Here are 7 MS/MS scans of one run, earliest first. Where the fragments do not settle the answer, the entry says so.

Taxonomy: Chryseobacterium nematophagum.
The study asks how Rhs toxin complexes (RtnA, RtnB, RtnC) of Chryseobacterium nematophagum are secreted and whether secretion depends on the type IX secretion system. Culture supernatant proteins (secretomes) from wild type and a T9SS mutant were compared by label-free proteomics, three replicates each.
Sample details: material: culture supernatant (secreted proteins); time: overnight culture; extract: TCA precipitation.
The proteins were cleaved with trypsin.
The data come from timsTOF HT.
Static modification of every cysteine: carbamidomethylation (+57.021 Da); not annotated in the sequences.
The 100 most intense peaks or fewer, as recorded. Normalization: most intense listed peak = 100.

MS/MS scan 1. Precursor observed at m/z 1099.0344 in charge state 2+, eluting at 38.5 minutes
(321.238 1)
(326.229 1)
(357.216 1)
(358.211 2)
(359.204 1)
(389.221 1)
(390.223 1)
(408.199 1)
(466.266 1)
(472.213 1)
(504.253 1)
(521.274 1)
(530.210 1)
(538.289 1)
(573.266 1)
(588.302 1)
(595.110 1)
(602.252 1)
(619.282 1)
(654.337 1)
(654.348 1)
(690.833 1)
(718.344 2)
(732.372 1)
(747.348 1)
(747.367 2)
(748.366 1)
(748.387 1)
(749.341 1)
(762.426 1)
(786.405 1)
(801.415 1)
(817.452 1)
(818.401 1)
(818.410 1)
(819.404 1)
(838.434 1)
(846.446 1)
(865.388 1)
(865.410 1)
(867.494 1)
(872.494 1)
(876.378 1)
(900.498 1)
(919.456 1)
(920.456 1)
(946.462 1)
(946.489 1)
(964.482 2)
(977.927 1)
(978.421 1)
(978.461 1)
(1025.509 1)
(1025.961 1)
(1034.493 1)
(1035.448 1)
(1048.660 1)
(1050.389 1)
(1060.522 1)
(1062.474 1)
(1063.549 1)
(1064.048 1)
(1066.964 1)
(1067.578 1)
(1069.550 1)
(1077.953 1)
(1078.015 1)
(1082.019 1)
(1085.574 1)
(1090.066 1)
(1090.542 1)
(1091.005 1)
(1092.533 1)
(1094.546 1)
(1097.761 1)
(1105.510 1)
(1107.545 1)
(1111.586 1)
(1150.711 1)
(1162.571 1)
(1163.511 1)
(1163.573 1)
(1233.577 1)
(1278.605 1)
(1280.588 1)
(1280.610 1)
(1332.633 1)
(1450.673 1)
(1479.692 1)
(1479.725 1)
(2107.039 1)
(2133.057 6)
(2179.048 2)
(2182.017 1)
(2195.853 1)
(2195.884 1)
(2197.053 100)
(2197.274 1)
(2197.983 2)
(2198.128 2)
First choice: M[Oxidation]KLDDVFVQADTAPEYPGGK, probability 90%
Error: +6.1 ppm | Share of listed intensity explained: 79%
Peaks accounted for: 358.21 -> y4; 389.22 -> b3; 390.22 -> b3 iso1; 504.25 -> b4; 521.27 -> y5; 602.25 -> b5-NH3; 619.28 -> b5; 654.35 -> b6-CH4SO; 718.34 -> b6; 747.37 -> y7; 748.37 -> y7 iso1; 801.42 -> b7-CH4SO; 818.40 -> y8; 819.40 -> y8 iso1; 865.41 -> b7; 919.46 -> y9; 920.46 -> y9 iso1; 946.46 -> b8-H2O; 964.48 -> b8; 1025.51 -> y19 2+; 1092.53 -> b9; 1105.51 -> y11; 1233.58 -> y12; 1278.61 -> b11; 1332.63 -> y13; 1479.73 -> y14; 2197.05 -> precursor

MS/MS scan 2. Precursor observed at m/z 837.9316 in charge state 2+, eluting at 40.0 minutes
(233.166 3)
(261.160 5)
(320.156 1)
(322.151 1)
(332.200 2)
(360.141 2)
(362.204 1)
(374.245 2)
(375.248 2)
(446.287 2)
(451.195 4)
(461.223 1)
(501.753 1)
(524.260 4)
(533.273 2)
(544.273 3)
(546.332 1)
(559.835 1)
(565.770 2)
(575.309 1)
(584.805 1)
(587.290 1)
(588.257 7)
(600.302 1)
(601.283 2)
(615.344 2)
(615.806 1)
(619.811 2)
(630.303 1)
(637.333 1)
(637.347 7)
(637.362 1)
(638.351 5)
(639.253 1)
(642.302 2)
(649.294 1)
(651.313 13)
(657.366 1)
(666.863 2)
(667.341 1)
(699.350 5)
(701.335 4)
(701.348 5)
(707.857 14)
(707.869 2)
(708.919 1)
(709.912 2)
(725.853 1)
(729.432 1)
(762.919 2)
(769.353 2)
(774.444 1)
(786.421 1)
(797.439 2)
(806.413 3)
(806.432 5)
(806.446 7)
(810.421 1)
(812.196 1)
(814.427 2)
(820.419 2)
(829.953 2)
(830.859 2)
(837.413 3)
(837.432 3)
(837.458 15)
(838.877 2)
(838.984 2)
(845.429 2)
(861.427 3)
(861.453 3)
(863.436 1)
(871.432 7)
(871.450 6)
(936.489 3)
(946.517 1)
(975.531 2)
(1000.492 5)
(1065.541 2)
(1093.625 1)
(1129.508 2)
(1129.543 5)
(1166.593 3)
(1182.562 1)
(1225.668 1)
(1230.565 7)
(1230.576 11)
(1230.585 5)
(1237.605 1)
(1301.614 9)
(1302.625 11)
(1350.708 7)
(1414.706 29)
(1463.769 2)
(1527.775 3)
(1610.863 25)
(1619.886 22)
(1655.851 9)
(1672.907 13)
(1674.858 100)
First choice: FIIATEEGILHEM[Oxidation]R, probability 99%
Error: +2.4 ppm | Share of listed intensity explained: 56%
Peaks accounted for: 233.17 -> a2; 261.16 -> b2; 322.15 -> y2; 360.14 -> int. TEE; 374.25 -> b3; 451.20 -> y3; 524.26 -> y4-CH4SO; 546.33 -> b5; 588.26 -> y4; 615.81 -> y10 2+; 637.35 -> y5-CH4SO; 638.35 -> y5-CH4SO iso1; 642.30 -> y11-H2O 2+; 651.31 -> y11 2+; 657.37 -> b6-H2O; 699.35 -> y12-NH3 2+; 701.34 -> y5; 707.86 -> y12 2+; 814.43 -> y6; 861.43 -> b8; 871.45 -> y7; 936.49 -> y8-CH4SO; 1000.49 -> y8; 1065.54 -> y9-CH4SO; 1129.54 -> y9; 1230.58 -> y10; 1301.61 -> y11; 1302.63 -> y11 iso1; 1350.71 -> y12-CH4SO; 1414.71 -> y12; 1527.78 -> y13; 1674.86 -> precursor

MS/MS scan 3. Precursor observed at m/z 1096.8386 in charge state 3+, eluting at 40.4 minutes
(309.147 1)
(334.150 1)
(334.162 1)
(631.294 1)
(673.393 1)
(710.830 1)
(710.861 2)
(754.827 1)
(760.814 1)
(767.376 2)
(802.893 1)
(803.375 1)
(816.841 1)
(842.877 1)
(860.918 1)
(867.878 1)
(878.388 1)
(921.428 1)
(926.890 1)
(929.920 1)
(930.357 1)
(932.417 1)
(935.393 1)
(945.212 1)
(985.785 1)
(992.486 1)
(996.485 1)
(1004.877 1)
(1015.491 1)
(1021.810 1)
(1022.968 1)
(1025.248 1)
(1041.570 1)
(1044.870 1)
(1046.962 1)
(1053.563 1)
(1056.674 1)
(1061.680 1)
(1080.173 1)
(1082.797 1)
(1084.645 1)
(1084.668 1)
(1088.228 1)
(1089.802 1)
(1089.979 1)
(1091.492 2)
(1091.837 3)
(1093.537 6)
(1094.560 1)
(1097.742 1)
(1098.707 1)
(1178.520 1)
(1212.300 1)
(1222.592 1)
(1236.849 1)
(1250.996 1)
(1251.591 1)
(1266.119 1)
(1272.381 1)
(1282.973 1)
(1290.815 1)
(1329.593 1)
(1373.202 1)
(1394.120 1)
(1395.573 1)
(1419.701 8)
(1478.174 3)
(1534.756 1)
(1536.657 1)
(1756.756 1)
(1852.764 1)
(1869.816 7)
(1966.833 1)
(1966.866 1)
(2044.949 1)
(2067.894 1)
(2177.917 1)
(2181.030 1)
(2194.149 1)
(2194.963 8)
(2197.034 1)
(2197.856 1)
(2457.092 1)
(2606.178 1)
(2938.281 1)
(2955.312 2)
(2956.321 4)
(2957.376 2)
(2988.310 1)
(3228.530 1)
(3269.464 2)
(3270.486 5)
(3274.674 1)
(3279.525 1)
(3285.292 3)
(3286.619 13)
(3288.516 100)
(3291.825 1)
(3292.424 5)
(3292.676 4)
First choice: FWPAEQYHQGYYNANPTQPYCSSVVGPK, probability 60%
Peaks accounted for: 334.16 -> b2; 631.29 -> b5; 673.39 -> y7; 767.38 -> y14 2+; 802.89 -> y15 2+; 842.88 -> b13 2+; 878.39 -> b14 2+; 926.89 -> b15-NH3 2+; 935.39 -> b15 2+; 985.79 -> y26 3+; 996.49 -> y9; 1022.97 -> y18 2+; 1089.98 -> b18-NH3 2+; 1093.54 -> y10; 1329.59 -> y23 2+; 1394.12 -> y24 2+; 1395.57 -> b23 2+; 1419.70 -> y13; 1478.17 -> y26 2+; 1852.76 -> b15-NH3; 1869.82 -> b15; 1966.87 -> b16; 2044.95 -> y18; 2067.89 -> b17; 2177.92 -> b18-H2O; 2938.28 -> y26-NH3; 2955.31 -> y26; 2956.32 -> y26 iso1; 2988.31 -> b25

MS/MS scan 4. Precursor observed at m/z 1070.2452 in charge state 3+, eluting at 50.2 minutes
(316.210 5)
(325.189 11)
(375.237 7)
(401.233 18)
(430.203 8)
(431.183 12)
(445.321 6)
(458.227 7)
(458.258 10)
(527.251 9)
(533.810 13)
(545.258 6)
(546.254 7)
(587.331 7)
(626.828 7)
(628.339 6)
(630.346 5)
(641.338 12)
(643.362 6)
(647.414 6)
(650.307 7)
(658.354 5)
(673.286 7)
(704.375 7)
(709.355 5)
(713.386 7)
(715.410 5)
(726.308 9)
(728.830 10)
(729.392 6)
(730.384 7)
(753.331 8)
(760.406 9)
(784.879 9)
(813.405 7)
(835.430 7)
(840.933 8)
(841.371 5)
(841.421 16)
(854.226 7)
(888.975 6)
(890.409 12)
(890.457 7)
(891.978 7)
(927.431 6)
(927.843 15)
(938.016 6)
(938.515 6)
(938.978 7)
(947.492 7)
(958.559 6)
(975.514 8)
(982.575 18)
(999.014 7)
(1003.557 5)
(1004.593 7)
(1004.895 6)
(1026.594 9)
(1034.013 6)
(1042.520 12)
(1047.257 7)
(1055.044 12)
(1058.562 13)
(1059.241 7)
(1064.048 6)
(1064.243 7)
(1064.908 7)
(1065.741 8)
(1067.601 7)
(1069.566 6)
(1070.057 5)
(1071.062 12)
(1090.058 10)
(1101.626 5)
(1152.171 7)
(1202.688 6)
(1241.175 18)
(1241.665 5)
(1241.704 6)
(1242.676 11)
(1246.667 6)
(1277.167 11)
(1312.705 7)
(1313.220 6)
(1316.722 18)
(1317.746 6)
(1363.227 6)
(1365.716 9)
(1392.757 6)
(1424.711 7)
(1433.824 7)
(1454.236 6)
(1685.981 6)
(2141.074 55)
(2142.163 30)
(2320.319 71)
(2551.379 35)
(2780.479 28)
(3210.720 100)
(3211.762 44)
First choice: ISDLGTAACPPYHLALVIGGTSAEANLAAVKK, probability 90%
Error: +5.5 ppm | Share of listed intensity explained: 22%
Peaks accounted for: 445.32 -> y4; 630.35 -> y13 2+; 658.35 -> b7; 715.41 -> y15 2+; 729.39 -> b8; 840.93 -> b16 2+; 890.46 -> b17 2+; 938.02 -> b18-H2O 2+; 938.52 -> b18-H2O 2+ iso1; 975.51 -> b19 2+; 1064.24 -> precursor-H2O 3+; 1101.63 -> y11; 1202.69 -> y12; 1241.70 -> y13-H2O; 1242.68 -> y13-NH3; 1316.72 -> y14; 2320.32 -> y23; 2551.38 -> y25; 2780.48 -> y28

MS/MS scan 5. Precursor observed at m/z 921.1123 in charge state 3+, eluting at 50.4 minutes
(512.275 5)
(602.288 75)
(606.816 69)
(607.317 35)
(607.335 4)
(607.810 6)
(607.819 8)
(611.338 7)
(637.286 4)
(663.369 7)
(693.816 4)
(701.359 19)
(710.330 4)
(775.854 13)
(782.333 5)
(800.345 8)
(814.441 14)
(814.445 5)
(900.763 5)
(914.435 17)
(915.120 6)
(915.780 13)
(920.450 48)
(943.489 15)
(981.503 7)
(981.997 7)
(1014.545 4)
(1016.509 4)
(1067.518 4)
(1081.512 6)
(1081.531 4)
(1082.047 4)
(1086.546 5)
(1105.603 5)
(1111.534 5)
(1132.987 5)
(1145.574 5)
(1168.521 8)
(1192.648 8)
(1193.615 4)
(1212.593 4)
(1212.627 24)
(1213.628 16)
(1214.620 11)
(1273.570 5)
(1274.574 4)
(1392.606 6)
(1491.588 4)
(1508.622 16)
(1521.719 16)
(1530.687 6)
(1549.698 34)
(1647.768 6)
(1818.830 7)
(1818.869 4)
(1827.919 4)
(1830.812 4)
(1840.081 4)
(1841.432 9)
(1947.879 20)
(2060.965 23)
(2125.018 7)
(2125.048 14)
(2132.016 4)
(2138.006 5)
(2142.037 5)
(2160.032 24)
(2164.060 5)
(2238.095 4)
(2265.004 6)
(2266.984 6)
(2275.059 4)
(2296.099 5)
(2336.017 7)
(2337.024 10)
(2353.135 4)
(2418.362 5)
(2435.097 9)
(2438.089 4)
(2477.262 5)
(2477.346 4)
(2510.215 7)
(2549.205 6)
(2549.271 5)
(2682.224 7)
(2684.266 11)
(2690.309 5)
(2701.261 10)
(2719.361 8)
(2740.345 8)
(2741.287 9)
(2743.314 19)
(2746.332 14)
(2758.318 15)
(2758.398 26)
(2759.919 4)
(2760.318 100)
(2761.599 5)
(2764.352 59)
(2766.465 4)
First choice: YSGTDLYPLHDMGVPTAELVPDSQR, probability 90%
Error: +3.1 ppm | Share of listed intensity explained: 39%
Peaks accounted for: 512.28 -> int. PTAEL; 602.29 -> y5; 606.82 -> y11 2+; 607.32 -> y11 2+ iso1; 607.82 -> y11 2+ iso2; 611.34 -> int. PTAELV; 637.29 -> b6; 701.36 -> y6; 782.33 -> b7-H2O; 800.35 -> b7; 814.44 -> y7; 943.49 -> y8; 981.50 -> y18 2+; 982.00 -> y18 2+ iso1; 1212.63 -> y11; 1213.63 -> y11 iso1; 1549.70 -> b14; 1818.83 -> b17; 1947.88 -> b18; 2060.97 -> b19; 2125.05 -> y19; 2142.04 -> b20-H2O; 2160.03 -> b20; 2238.10 -> y20; 2353.14 -> y21

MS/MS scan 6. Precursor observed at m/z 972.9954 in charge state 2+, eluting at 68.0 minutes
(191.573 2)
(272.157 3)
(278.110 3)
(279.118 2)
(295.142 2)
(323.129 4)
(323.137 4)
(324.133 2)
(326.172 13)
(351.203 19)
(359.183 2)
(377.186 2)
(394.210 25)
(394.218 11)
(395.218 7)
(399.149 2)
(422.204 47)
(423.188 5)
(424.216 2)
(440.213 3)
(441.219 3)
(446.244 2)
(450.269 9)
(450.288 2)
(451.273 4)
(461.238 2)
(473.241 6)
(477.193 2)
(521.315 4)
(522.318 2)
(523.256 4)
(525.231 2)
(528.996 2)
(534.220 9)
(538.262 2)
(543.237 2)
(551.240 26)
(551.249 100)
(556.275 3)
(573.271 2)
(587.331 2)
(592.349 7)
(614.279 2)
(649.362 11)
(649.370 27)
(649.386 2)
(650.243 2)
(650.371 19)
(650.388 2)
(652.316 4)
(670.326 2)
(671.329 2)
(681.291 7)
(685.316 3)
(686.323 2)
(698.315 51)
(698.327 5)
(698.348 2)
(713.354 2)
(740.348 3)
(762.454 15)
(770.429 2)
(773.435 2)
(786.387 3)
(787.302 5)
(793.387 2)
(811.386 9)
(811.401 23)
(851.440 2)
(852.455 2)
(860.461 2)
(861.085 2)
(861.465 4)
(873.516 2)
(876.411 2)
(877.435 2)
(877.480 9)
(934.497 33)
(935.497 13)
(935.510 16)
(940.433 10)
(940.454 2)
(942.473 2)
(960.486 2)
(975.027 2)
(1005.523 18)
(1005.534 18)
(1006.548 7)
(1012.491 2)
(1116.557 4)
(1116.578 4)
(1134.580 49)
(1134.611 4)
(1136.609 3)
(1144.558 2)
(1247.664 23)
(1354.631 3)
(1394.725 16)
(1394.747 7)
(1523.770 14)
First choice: [Gln->pyro-Glu]-QNPVEFIEAGDIGAAVGFK, probability 99%
Error: +6.9 ppm | Share of listed intensity explained: 71%
Peaks accounted for: 295.14 -> a3; 323.14 -> b3; 326.17 -> int. PVE; 351.20 -> y3; 394.21 -> a4; 422.20 -> b4; 440.21 -> int. NPVE; 450.27 -> y4; 451.27 -> y4 iso1; 461.24 -> int. FIEA; 473.24 -> int. PVEF; 521.32 -> y5; 522.32 -> y5 iso1; 523.26 -> a5; 534.22 -> b5-NH3; 551.25 -> b5; 592.35 -> y6; 649.37 -> y7; 650.37 -> y7 iso1; 681.29 -> b6-NH3; 698.32 -> b6; 762.45 -> y8; 793.39 -> b7-H2O; 811.40 -> b7; 851.44 -> y17-H2O 2+; 860.46 -> y17 2+; 877.48 -> y9; 934.50 -> y10; 935.50 -> y10 iso1; 940.43 -> b8; 1005.53 -> y11; 1116.58 -> y12-H2O; 1134.58 -> y12; 1247.66 -> y13; 1394.73 -> y14; 1523.77 -> y15

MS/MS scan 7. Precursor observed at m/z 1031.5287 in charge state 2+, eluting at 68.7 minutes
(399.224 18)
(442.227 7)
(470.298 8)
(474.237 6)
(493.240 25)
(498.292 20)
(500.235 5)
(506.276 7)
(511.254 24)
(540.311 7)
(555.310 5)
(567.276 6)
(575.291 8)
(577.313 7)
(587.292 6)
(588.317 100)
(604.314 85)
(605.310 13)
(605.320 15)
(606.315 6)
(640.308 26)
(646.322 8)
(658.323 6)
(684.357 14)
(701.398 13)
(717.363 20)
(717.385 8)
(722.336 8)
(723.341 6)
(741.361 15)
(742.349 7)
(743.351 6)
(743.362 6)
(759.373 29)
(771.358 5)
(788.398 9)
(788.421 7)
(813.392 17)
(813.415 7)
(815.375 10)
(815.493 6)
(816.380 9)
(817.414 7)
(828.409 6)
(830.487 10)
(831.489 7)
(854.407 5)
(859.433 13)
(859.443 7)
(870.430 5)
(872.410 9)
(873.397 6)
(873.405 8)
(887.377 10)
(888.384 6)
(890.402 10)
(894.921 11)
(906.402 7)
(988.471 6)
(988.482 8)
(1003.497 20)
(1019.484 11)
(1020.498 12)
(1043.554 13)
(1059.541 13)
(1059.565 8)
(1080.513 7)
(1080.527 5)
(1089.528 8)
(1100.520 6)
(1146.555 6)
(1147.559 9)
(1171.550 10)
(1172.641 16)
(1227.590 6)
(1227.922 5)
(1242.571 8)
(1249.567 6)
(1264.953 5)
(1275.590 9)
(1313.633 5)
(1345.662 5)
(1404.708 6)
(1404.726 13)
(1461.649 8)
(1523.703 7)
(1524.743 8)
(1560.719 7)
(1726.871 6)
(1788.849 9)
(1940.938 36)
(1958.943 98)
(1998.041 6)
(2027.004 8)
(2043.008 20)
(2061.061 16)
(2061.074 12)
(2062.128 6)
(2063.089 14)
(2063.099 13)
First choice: [Gln->pyro-Glu]-QGLQTFTMINDLIPNM[Oxidation]VK, probability 90%
Error: +7.4 ppm | Share of listed intensity explained: 29%
Peaks accounted for: 493.24 -> b5-H2O; 511.25 -> b5; 587.29 -> y5-NH3; 604.31 -> y5; 605.32 -> y5 iso1; 640.31 -> b6-H2O; 658.32 -> b6; 741.36 -> b7-H2O; 742.35 -> b7-NH3; 743.35 -> b7-NH3 iso1; 759.37 -> b7; 830.49 -> y7; 831.49 -> y7 iso1; 872.41 -> b8-H2O; 873.40 -> b8-NH3; 890.40 -> b8; 1003.50 -> b9; 1059.54 -> y9; 1100.52 -> b10-NH3; 1172.64 -> y10; 1345.66 -> b12; 1404.73 -> y12